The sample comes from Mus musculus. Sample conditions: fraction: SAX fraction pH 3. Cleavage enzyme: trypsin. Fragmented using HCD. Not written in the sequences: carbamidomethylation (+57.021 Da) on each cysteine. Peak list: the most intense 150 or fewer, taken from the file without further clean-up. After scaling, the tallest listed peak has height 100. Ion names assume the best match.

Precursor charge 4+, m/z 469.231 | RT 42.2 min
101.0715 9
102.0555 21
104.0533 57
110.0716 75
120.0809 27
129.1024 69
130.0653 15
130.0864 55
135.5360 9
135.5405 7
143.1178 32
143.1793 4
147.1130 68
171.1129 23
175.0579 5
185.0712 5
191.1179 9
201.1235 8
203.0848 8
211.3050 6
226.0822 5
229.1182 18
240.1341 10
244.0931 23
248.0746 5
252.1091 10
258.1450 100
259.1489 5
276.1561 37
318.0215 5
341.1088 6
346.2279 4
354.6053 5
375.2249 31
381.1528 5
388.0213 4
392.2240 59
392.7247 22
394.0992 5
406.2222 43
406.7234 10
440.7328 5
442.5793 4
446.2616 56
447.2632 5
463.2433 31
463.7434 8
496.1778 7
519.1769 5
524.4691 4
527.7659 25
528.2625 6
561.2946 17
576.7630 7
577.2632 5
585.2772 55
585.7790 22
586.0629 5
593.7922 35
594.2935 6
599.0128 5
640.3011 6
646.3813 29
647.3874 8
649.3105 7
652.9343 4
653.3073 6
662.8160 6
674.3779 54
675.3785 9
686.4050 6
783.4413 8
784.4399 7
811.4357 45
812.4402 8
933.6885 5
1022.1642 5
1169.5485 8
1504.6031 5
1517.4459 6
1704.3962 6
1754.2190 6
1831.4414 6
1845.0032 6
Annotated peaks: y1 +K (147.1130); y2 +E (276.1561); y3 +V (375.2249); y4 +A (446.2616); b4 (561.2946); b5 +L (674.3779); b6 +H (811.4357); b6++ (406.2222); b7++ +N (463.2433); b8++ +E (527.7659); b9 +D (1169.5485); b9++ (585.2772); b10++ +Q (649.3105); y1-H2O (129.1024); y1-NH3 (130.0864); y2-H2O (258.1450); b9-NH3++ (576.7630); b10-H2O++ (640.3011); a2 (191.1179); a5 (646.3813); a6 (783.4413); int. AV-CO (143.1178); int. AV (171.1129); int. VE-CO (201.1235); int. MA (203.0848); int. NE-H2O (226.0822); int. VE (229.1182); int. NE (244.0931); int. HN (252.1091); int. HNE (381.1528); int. HNED (496.1778); immonium Q (101.0715); immonium E (102.0555); immonium M (104.0533); immonium H (110.0716); immonium F (120.0809); y2-H2O iso1 (259.1489); b6++ iso1 (406.7234); y4 iso1 (447.2632); b7++ iso1 (463.7434); b8++ iso1 (528.2625); b9-NH3++ iso1 (577.2632); b9++ iso1 (585.7790); a5 iso1 (647.3874); b5 iso1 (675.3785); a6 iso1 (784.4399); b6 iso1 (812.4402)
Suggested sequence: AFRWLHNEDQMAVEK [99%]
Mods: none; Molecular formula: C83H124N24O24S; Calculated mass: 1872.8941 Da; Matched intensity: 79%; Bonds covered: 11 of 14; From protein: Transaldolase (Taldo1, Q93092); Residues: 293-307; Neutral mass: 1872.895 Da; Order taken from the database: A1-W4